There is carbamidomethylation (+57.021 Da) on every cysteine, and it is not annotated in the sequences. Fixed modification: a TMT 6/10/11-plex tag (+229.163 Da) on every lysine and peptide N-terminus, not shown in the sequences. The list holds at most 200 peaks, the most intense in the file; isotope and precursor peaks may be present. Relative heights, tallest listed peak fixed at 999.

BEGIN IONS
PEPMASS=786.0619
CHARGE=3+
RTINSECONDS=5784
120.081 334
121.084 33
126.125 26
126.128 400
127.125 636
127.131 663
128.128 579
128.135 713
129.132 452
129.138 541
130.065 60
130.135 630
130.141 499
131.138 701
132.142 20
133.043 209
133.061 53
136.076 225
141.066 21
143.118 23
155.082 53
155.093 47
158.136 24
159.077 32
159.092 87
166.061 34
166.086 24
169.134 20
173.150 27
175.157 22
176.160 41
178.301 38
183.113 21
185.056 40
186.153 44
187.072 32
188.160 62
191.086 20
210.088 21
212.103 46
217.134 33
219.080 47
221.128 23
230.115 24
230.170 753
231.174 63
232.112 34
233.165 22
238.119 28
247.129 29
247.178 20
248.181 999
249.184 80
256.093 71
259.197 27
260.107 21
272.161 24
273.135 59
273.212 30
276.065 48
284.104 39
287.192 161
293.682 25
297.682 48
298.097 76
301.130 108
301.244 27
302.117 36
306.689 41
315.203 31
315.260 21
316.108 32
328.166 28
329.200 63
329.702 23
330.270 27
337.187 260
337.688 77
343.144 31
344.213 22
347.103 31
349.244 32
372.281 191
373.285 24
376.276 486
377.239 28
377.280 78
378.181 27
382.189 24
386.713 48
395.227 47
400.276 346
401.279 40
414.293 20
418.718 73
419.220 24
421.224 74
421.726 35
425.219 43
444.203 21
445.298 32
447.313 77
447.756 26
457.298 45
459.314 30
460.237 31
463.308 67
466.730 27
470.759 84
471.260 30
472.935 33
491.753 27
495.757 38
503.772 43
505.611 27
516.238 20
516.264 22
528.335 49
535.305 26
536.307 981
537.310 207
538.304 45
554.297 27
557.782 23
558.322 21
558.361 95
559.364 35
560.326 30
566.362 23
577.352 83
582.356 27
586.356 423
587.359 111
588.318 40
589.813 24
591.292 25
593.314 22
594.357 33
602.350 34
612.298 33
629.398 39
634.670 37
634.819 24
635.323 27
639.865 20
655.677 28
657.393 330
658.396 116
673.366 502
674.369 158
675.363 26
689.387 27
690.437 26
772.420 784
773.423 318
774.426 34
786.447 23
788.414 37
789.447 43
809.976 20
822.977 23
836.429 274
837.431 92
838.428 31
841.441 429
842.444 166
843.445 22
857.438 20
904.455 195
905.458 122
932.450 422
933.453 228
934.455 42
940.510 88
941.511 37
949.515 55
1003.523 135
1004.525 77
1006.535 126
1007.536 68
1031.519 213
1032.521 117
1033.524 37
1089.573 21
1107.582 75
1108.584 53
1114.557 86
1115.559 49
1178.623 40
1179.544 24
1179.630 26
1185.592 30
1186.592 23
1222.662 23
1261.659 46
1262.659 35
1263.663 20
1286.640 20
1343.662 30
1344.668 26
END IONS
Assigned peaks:
y1 376.276
y2 536.307
y3 673.366
y3(2+) 337.187
y4 836.429
y4(2+) 418.718
y5 949.515
y6 1006.535
y6(2+) 503.772
y7 1107.582
y7(2+) 554.297
y8 1178.623
y8(2+) 589.813
b1 287.192
b2 400.276
b3 586.356
b4 657.393
b5 772.420
b6 932.450
b7 1031.519
y7-H2O 1089.573
y9-CH4SO 1261.659
b8-CH4SO 1114.557
b9-CH4SO 1185.592
b10-CH4SO 1286.640
b11-CH4SO 1343.662
a1 259.197
a2 372.281
a3 558.361
a4 629.398
a6 904.455
a7 1003.523
internal TG-H2O 141.066
internal TG 159.077
internal AD 187.072
internal M[Oxidation]A-CO 191.086
internal ATG-H2O 212.103
internal M[Oxidation]A 219.080
internal ATG 230.115
internal CV-CO 232.112
internal CV 260.107
internal TGL 272.161
internal YH-CO 273.135
internal DC 276.065
internal HC 298.097
internal YH 301.130
internal ADC 347.103
immonium C(cam) 133.043
immonium Y 136.076
immonium W 159.092
tag ion 230.170
reporter ion 126.125
reporter ion 126.128
reporter ion 127.125
reporter ion 127.131
reporter ion 128.128
reporter ion 128.135
reporter ion 129.132
reporter ion 129.138
reporter ion 130.135
reporter ion 130.141
reporter ion 131.138
reporter ion+i 132.142
tag ion+i 231.174
y3(2+)+i 337.688
a2+i 373.285
y1+i 377.280
b2+i 401.279
y4(2+)+i 419.220
y2+i 537.310
a3+i 559.364
b3+i 587.359
b4+i 658.396
y3+i 674.369
b5+i 773.423
b5+2i 774.426
y4+i 837.431
y4+2i 838.428
a6+i 905.458
b6+i 933.453
b6+2i 934.455
a7+i 1004.525
y6+i 1007.536
b7+i 1032.521
b7+2i 1033.524
y7+i 1108.584
b8-CH4SO+i 1115.559
y8+i 1179.630
b9-CH4SO+i 1186.592
y9-CH4SO+i 1262.659
y9-CH4SO+2i 1263.663
b11-CH4SO+i 1344.668
Ranking:
- GLWADCVM[Oxidation]ATGLYHCK 99%
Modifications: oxidation on M8
Formula: C98[13C]8H164N24[15N]2O28S3
Share of listed intensity explained: 75%
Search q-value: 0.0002
Source protein: Claudin-11 (Cldn11, Q60771)
Residues: 51-66
Protein's organism: Mus musculus
Precursor neutral mass: 2355.164 Da
Order not shown by the fragments: none

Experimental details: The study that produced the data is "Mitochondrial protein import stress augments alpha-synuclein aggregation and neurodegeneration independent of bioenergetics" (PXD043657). Taxonomy: Mus musculus. Recorded for this sample: material: spinal cord, Triton X-100 insoluble fraction; extract: 0.5% Triton X-100 insoluble fraction. Digestion of the proteins employed trypsin. Instrument | Orbitrap Fusion Lumos.